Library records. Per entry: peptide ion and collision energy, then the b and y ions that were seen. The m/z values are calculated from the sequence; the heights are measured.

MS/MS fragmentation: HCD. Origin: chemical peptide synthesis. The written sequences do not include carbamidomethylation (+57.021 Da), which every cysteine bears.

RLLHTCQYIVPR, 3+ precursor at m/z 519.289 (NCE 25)
175.12	138	y_1
260.67	297	b_4 2+
270.19	41	b_2
272.17	293	y_2
311.20	345	b_5 2+
371.24	539	y_3
383.28	141	b_3
388.23	83	y_6 2+
391.21	468	b_6 2+
455.24	877	b_7 2+
468.24	226	y_7 2+
484.32	999	y_4
518.77	613	y_8 2+
520.34	939	b_4
536.77	912	b_8 2+
587.30	154	y_9 2+
593.31	351	b_9 2+
621.38	133	b_5
642.85	137	b_10 2+
647.39	994	y_5
775.45	919	y_6
781.41	122	b_6
909.47	55	b_7
935.48	338	y_7
1036.52	132	y_8

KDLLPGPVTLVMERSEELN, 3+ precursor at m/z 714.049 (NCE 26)
133.06	723	y_1
246.14	90	y_2
357.21	57	b_3
361.22	44	b_7 2+
461.27	163	b_9 2+
470.30	436	b_4
517.82	64	b_10 2+
567.35	110	b_5
624.37	95	b_6
775.44	170	b_14 2+
820.49	96	b_8
835.92	145	y_15 2+
883.48	321	b_16 2+
892.47	101	y_16 2+
921.54	131	b_9
948.00	999	b_17 2+
949.01	208	y_17 2+
1004.54	542	b_18 2+
1007.45	132	y_8
1034.62	194	b_10
1106.51	77	y_9
1133.69	61	b_11

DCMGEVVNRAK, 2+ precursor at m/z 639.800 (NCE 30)
147.11	52	y_1
218.15	45	y_2
276.06	899	b_2
343.72	6	y_6 2+
374.25	52	y_3
407.11	94	b_3
408.24	7	y_7 2+
436.75	62	y_8 2+
464.13	88	b_4
488.29	258	y_4
502.27	249	y_9 2+
531.23	22	b_9 2+
582.29	351	y_10 2+
587.36	445	y_5
593.17	127	b_5
686.43	454	y_6
692.24	60	b_6
791.31	8	b_7
815.47	197	y_7
872.49	999	y_8
1003.54	518	y_9
1061.45	37	b_9
1132.49	48	b_10

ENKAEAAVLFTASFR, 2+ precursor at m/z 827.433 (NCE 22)
175.12	184	y_1
409.22	179	y_3
443.22	300	b_4
480.26	283	y_4
572.27	570	b_5
581.30	302	y_5
643.30	344	b_6
705.89	397	y_13 2+
728.37	999	y_6
762.91	722	y_14 2+
813.41	410	b_8
841.46	939	y_7
940.53	721	y_8
1011.56	595	y_9
1082.60	824	y_10
1211.64	830	y_11
1282.68	610	y_12

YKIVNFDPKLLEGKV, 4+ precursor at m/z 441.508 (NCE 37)
118.09	248	y_1
246.18	283	y_2
292.17	631	b_2
303.20	561	y_3
393.76	185	y_7 2+
405.25	499	b_3
432.25	417	y_4
442.28	999	y_8 2+
504.32	237	b_4
545.33	381	y_5
573.33	70	y_10 2+
618.36	80	b_5
658.41	644	y_6
786.51	321	y_7
883.56	104	y_8

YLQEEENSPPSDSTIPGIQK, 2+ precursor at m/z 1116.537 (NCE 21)
147.11	12	y_1
275.17	65	y_2
277.15	7	b_2
405.21	20	b_3
445.28	18	y_4
534.26	31	b_4
542.33	999	y_5
655.41	34	y_6
663.30	35	b_5
756.46	14	y_7
792.34	44	b_6
843.49	34	y_8
906.38	40	b_7
914.43	7	y_17 2+
958.52	12	y_9
978.46	43	y_18 2+
993.42	214	b_8
1090.47	20	b_9
1142.61	31	y_11
1239.66	360	y_12
1326.69	59	y_13
1389.58	16	b_12
1440.73	33	y_14
1569.78	32	y_15
1577.66	13	b_14
1690.74	251	b_15
1698.82	15	y_16
1957.90	17	b_18

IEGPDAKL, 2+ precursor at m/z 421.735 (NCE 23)
132.10	26	y_1
243.13	499	b_2
260.20	42	y_2
272.16	10	y_5 2+
300.16	44	b_3
300.67	38	y_6 2+
331.23	97	y_3
356.19	23	b_7 2+
365.19	21	y_7 2+
446.26	13	y_4
512.24	28	b_5
543.31	68	y_5
583.27	13	b_6
600.34	999	y_6
711.37	108	b_7
729.38	374	y_7